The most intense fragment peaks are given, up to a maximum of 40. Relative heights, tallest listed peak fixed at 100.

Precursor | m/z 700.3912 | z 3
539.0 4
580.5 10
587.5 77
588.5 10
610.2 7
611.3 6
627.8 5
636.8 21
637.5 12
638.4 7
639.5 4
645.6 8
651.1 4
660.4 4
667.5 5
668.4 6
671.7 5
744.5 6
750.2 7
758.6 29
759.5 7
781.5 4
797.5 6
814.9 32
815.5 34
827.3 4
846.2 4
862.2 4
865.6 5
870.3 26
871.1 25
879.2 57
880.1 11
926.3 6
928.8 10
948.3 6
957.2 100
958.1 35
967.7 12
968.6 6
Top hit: SVGVQLQDVPRGQVVKGSVF
Estimated probability: 99%
Close rivals: none
Formula: C93H155N27O28; Calculated monoisotopic mass: 2098.1535 Da; Precursor error: -0.8 ppm; Matched intensity: 56%; Cleavages seen: 9 of 19; Neutral mass: 2098.152 Da; Residues the ladder does not order: S1-V2, Q7-D8, R11-V19
Peak labels:
539.0 4 y10++
580.5 10 ?
587.5 77 y11++
588.5 10 ?
610.2 7 ?
611.3 6 ?
627.8 5 ?
636.8 21 y12++
637.5 12 ?
638.4 7 ?
639.5 4 ?
645.6 8 b19+++
651.1 4 ?
660.4 4 ?
667.5 5 ?
668.4 6 ?
671.7 5 ?
744.5 6 ?
750.2 7 ?
758.6 29 y14++
759.5 7 ?
781.5 4 ?
797.5 6 ?
814.9 32 y15++
815.5 34 ?
827.3 4 b8+
846.2 4 ?
862.2 4 ?
865.6 5 ?
870.3 26 ?
871.1 25 ?
879.2 57 y16++
880.1 11 ?
926.3 6 ?
928.8 10 y17++
948.3 6 ?
957.2 100 y18++
958.1 35 ?
967.7 12 b19++
968.6 6 ?

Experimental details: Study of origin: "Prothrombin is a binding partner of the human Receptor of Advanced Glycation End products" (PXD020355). Sample: Homo sapiens. Recorded for this sample: material: plasma; extract: pull-down eluate, SDS-PAGE gel band, trypsin and chymotrypsin in-gel digest; fraction: gel spot 28. Cleaved with chymotrypsin. Instrument used: LTQ Orbitrap. Fragmentation used: CID. Expect fragment mass errors of up to 0.5 m/z.